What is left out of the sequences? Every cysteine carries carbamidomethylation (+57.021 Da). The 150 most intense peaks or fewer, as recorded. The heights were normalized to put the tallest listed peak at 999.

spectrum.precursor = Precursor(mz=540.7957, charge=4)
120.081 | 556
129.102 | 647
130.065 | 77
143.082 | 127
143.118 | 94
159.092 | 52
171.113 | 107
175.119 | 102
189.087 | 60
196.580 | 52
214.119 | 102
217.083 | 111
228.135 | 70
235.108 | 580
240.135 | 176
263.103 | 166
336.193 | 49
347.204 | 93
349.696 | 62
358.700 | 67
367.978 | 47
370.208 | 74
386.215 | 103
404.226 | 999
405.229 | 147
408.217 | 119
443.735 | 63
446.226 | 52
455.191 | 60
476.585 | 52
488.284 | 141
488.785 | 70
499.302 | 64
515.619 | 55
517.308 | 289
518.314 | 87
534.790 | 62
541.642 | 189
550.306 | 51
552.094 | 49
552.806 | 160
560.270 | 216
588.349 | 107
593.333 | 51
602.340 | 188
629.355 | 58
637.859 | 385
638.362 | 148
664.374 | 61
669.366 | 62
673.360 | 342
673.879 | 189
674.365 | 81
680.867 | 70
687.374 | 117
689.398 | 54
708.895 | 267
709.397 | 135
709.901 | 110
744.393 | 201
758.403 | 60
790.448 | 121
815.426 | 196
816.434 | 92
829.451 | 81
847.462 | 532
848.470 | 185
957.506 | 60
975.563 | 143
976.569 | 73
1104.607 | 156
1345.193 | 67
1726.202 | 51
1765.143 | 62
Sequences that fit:
1) DTTKNLAAAAVEKGTTAIGTAR: 99%
Share of listed intensity explained: 66%
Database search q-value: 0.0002
Source protein: Perilipin-4-like isoform X1 (LOC113502218, A0A7E5WFK9)
Measured neutral mass: 2159.154 Da
Interpreted peaks:
143.082 internal AA
143.118 internal AV-CO
171.113 internal AV
175.119 y1
189.087 a2
214.119 internal AAA
217.083 b2
228.135 internal NL
336.193 y7-H2O++
347.204 y3
370.208 internal NLAA
386.215 y4-H2O
404.226 y4
405.229 y4 isotope
408.217 b8++
443.735 b9++
446.226 b4
488.284 y10++
488.785 y10++ isotope
499.302 y5-H2O
517.308 y5
518.314 y5 isotope
552.806 y11++
560.270 b5
588.349 y6
593.333 y12-H2O++
602.340 y12++
637.859 y13++
638.362 y13++ isotope
664.374 y14-H2O++
673.360 b6
674.365 b6 isotope
689.398 y7
708.895 y15++
709.397 y15++ isotope
709.901 y15++ 2nd isotope
744.393 b7
790.448 y8
815.426 b8
816.434 b8 isotope
829.451 y9-H2O
847.462 y9
848.470 y9 isotope
957.506 b10
975.563 y10
976.569 y10 isotope
1104.607 y11

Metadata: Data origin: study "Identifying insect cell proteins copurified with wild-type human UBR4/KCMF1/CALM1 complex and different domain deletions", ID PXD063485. In terms of species, the sample is from Trichoplusia ni. Recorded for this sample: strain: High Five cells; material: purified recombinant human UBR4/KCMF1/CALM1 complex with copurified insect proteins; extract: HisTrap affinity and size-exclusion purification. Digested with Asp-N. Instrument: Orbitrap Exploris 480; fragmentation: HCD.